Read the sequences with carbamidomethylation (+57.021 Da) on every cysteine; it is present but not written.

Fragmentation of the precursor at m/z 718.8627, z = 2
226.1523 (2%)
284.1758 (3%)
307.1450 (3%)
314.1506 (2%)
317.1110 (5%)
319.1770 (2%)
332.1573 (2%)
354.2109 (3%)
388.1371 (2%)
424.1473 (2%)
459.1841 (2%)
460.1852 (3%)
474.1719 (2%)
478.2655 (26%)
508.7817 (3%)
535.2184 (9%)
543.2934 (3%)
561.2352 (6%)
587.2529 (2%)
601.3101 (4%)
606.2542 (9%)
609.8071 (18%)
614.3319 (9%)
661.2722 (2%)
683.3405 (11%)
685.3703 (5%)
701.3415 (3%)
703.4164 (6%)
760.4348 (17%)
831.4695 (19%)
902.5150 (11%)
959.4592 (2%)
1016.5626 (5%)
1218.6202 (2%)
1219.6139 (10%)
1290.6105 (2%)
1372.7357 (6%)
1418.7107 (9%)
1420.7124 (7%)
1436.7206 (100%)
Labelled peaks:
* 478.2655 = y4
* 703.4164 = y6
* 760.4348 = y7
* 831.4695 = y8
* 902.5150 = y9
* 1016.5626 = y10
* 508.7817 = y10(2+)
* 1218.6202 = y12
* 609.8071 = y12(2+)
* 683.3405 = y13(2+)
* 535.2184 = b5
* 606.2542 = b6
* 959.4592 = b10
* 1290.6105 = b13
* 1436.7206 = p
* 317.1110 = internal SDN
Proposed peptide: AFSDNAAGPKPYAK
Probability: 99%
PTMs: none
Elemental formula: C65H97N17O20
Error: +0.9 ppm
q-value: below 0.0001
Organism: Caulobacter vibrioides
Precursor neutral mass: 1435.711 Da

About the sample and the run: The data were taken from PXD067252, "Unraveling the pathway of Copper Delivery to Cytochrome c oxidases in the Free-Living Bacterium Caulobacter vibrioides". The analysed material came from Caulobacter vibrioides NA1000. Conditions of this sample: strain: NA1000; material: whole cells. The protein sample was treated with trypsin for digestion. MS/MS acquired on timsTOF Pro.